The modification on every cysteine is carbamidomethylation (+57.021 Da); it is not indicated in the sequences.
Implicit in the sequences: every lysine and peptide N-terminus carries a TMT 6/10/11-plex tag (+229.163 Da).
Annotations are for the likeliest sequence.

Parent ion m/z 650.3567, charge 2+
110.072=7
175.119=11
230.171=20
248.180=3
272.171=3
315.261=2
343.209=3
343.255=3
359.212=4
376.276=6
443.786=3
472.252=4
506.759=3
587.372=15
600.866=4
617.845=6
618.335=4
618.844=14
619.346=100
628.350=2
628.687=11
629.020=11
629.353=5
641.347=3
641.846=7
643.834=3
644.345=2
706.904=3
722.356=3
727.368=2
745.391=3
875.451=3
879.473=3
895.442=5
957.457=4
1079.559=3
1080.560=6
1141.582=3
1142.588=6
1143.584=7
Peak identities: y1 = 175.12 | y6 = 727.37 | y8 = 957.46 | b1 = 343.26 | b6 = 875.45 | b7++ = 506.76 | a1 = 315.26 | parent-H2O++ = 641.35 | parent-NH3++ = 641.85 | imm(H) = 110.07 | cleaved tag = 230.17
Rank 1: LTEACAHLR
P(correct): 0.90
Not ruled out: n/a
PTMs: only the fixed ones
Chemical formula: C52[13C]4H95N16[15N]O16S
Precursor mass error: +1.6 ppm
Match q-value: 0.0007
From protein: Chronophin (Pdxp, Q8VD52)

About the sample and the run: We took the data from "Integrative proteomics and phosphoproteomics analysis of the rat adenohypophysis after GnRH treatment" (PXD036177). The sample was obtained from Rattus norvegicus. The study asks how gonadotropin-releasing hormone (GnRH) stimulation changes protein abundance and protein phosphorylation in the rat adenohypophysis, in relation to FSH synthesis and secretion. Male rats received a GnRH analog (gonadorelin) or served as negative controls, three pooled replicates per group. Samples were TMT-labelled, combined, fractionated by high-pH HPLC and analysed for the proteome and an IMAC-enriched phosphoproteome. Sample conditions: material: adenohypophysis; multiplexed conditions: negative control and GnRH (gonadorelin) treated. Proteolytic enzyme: trypsin. The instrument in this experiment was Q Exactive HF; ions were fragmented by HCD.